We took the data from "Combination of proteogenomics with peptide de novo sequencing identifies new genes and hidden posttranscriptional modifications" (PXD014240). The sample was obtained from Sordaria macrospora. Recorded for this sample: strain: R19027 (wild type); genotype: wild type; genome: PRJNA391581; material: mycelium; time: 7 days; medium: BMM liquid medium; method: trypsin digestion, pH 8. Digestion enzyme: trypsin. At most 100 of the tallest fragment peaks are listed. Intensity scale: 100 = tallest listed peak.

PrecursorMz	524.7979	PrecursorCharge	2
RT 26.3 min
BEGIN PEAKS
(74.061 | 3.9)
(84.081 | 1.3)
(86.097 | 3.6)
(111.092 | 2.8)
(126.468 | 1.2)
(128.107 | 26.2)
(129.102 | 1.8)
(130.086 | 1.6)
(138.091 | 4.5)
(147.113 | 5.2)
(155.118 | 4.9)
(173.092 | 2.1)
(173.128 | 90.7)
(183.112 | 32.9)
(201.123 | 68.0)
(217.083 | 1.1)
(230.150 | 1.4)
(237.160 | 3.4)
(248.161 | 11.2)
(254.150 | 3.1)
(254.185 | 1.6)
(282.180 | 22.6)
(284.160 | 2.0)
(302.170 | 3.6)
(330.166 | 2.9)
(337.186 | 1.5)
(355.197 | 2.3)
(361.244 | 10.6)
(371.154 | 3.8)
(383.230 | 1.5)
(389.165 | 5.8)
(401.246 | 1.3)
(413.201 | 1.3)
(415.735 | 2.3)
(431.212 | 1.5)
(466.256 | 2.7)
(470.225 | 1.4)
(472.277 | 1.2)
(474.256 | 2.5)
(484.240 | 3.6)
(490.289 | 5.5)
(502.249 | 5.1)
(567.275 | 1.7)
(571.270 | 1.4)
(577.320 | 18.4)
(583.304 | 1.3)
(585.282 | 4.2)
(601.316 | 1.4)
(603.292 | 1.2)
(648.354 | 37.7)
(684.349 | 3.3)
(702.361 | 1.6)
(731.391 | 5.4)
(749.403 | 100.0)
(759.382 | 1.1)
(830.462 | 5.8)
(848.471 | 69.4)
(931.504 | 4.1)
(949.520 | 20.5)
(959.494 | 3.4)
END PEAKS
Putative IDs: {"VTVTASELTK": "almost certain, 99%"}
Precursor error: +0.1 ppm | Backbone bonds with an ion: 9 of 9 | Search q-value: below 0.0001 | Taxon: Sordaria macrospora | Measured neutral mass: 1047.581 Da
Ions assigned: 74.06 [imm(T)]; 84.08 [imm(K-NH3)]; 86.10 [imm(L/I)]; 129.10 [y1-H2O]; 130.09 [y1-NH3]; 147.11 [y1]; 173.09 [internal-TA]; 173.13 [a2]; 183.11 [b2-H2O]; 201.12 [b2]; 217.08 [internal-SE]; 230.15 [y2-H2O]; 248.16 [y2]; 282.18 [b3-H2O]; 284.16 [internal-TVT-H2O]; 302.17 [internal-TVT]; 330.17 [internal-SEL]; 361.24 [y3]; 383.23 [b4-H2O]; 389.17 [internal-TASE]; 415.74 [y8-H2O^2+]; 431.21 [internal-SELT]; 466.26 [y9-H2O^2+]; 472.28 [b5]; 490.29 [y4]; 577.32 [y5]; 648.35 [y6]; 731.39 [y7-H2O]; 749.40 [y7]; 830.46 [y8-H2O]; 848.47 [y8]; 931.50 [y9-H2O]; 949.52 [y9]